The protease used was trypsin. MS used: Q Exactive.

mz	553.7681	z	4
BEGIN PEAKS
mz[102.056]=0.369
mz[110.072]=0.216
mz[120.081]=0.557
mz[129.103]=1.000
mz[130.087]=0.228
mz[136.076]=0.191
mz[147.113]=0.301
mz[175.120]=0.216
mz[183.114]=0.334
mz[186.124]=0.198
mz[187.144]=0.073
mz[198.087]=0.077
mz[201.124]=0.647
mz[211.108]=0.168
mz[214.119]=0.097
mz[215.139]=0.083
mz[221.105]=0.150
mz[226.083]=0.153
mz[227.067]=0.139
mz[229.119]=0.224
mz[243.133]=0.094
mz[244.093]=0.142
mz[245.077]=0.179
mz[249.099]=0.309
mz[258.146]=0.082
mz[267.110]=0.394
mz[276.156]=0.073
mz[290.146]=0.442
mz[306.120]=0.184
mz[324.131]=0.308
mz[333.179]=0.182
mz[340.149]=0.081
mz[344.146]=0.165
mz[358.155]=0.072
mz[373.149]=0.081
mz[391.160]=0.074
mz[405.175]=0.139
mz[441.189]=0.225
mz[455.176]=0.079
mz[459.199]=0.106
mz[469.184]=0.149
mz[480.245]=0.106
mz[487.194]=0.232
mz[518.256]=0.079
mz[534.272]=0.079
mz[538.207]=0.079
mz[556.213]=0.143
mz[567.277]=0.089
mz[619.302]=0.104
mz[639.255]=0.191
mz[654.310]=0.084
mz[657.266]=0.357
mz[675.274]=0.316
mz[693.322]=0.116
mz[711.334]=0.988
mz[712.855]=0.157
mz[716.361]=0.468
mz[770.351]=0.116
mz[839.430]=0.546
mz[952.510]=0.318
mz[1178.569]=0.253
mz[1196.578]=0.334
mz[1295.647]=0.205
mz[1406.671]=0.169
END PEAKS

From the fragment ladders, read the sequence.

In neutral form, the 4+ precursor at m/z 553.7681 has a mass of 2211.043 Da.

y fragments, read from the C-terminus, starting with one water and one proton (19.018):
y1 147.113: +128.095 = K
y2 276.156: +129.043 = E
y3 333.179: +57.023 = G
y4 480.245: +147.066 = F
y5 567.277: +87.032 = S
y6 654.310: +87.033 = S
y7 711.334: +57.024 = G
y8 839.430: +128.096 = K
y9 952.510: +113.080 = L/I
y11 1196.578: +244.068 = a gap, perhaps D + E
y12 1295.647: +99.069 = V
Whole peptide (MH+) minus the last y ion: 916.40 = a gap of unknown composition

Reading the b ions from the N-terminus, with a proton (1.007) as the start:
b2 267.110: +266.103 = a gap, perhaps E + H
b3 324.131: +57.021 = G
b4 487.194: +163.063 = Y
b6 675.274: +188.080 = a gap, perhaps G + M, or S + T

Across the two ladders, b 675.274 to the complement of y 1295.647: 242.14 = a gap, perhaps E + L/I, or K + N

Sequence with mass gaps: (266.103 Da)GY(188.080 Da)(242.14 Da)V(244.068 Da)LKGSSFGEK. Read L as L or I.

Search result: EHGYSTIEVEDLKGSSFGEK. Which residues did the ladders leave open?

266.103 = EH (calculated 266.102)
188.080 = ST (calculated 188.080)
242.14 = IE (calculated 242.127)
244.068 = ED (calculated 244.070)
The whole peptide comes to 2211.033 Da, against 2211.043 measured.

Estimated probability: 99%
Fragment ions: 102.056 [a_1]; 110.072 [Imm-H]; 120.081 [Imm-F]; 129.103 [y_1-H2O]; 130.087 [y_1-NH3]; 136.076 [Imm-Y]; 147.113 [y_1]; 186.124 [int KG]; 187.144 [int TI-CO]; 201.124 [int EV-CO]; 211.108 [int EV-H2O]; 215.139 [int TI]; 227.067 [int ED-H2O]; 229.119 [int EV]; 243.133 [int IE]; 245.077 [int ED]; 249.099 [b_2-H2O]; 258.146 [y_2-H2O]; 267.110 [b_2]; 276.156 [y_2]; 306.120 [b_3-H2O]; 324.131 [b_3]; 333.179 [y_3]; 344.146 [int VED]; 459.199 [b_8 2+]; 469.184 [b_4-H2O]; 480.245 [y_4]; 487.194 [b_4]; 534.272 [y_10 2+]; 556.213 [b_5-H2O]; 567.277 [y_5]; 654.310 [y_6]; 657.266 [b_6-H2O]; 675.274 [b_6]; 693.322 [y_7-H2O]; 711.334 [y_7]; 712.855 [y_13 2+]; 770.351 [b_7-H2O]; 839.430 [y_8]; 952.510 [y_9]; 1178.569 [y_11-H2O]; 1196.578 [y_11]; 1295.647 [y_12]; 1406.671 [y_13-H2O]